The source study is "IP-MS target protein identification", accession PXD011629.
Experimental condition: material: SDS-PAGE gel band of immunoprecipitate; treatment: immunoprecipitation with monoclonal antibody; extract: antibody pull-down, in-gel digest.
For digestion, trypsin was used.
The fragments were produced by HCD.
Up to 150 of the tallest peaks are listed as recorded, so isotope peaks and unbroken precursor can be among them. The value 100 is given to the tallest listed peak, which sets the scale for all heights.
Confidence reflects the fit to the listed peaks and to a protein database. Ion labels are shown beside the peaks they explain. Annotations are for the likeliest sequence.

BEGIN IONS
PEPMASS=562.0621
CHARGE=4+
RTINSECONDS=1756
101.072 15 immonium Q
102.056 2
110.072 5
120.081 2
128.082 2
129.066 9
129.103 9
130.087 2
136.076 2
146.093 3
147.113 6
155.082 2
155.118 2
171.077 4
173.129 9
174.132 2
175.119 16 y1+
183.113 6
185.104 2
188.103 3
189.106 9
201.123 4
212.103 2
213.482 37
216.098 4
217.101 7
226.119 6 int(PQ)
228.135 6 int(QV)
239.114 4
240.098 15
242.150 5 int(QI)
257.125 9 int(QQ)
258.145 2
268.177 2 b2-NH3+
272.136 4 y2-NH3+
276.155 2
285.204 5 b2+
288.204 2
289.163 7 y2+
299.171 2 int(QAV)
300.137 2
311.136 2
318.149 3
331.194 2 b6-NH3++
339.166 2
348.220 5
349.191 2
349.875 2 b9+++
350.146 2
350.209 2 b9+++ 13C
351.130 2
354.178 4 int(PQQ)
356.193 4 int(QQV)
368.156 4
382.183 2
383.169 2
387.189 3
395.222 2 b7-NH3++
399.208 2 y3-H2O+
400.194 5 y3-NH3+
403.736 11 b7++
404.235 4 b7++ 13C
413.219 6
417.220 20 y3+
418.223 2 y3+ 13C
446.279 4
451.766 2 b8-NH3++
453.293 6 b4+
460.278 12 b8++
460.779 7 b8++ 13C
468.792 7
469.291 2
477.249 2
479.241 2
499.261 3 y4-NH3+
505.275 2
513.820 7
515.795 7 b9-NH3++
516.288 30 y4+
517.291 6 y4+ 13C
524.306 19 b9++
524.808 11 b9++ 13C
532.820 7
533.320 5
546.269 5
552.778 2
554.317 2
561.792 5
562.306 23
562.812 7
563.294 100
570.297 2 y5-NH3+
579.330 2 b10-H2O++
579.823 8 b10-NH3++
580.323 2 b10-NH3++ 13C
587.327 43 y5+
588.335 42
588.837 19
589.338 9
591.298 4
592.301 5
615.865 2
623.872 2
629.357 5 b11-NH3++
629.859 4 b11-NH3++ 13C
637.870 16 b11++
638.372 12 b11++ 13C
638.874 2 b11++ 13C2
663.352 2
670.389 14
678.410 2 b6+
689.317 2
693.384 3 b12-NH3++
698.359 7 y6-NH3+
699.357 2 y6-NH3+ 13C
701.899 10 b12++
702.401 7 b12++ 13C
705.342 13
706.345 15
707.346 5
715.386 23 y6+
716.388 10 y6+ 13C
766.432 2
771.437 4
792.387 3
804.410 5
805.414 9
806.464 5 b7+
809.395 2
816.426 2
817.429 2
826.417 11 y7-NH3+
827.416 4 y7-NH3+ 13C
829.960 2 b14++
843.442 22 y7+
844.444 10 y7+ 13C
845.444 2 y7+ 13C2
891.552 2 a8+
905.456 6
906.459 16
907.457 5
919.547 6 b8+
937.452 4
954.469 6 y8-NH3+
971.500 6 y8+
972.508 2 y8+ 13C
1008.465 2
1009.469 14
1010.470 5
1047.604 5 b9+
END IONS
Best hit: KRPAPQQIQQVQQQAVQNR
Chance of being right: 0.99
Alternative assignments: none
Modifications: none | Monoisotopic mass: 2244.2199 Da | Explained intensity: 45% | Backbone bonds with an ion: 14 of 18 | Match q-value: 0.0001 | Protein match: SWI/SNF-related matrix-associated actin-dependent regulator of chromatin subfamily D member 1 (SMARCD1, Q96GM5) | Position in protein: 101-119 | Protein's organism: Homo sapiens | Neutral mass: 2244.219 Da | Stretches of unproven order: K1-R2, P3-A4, P5-Q6, Q10-V11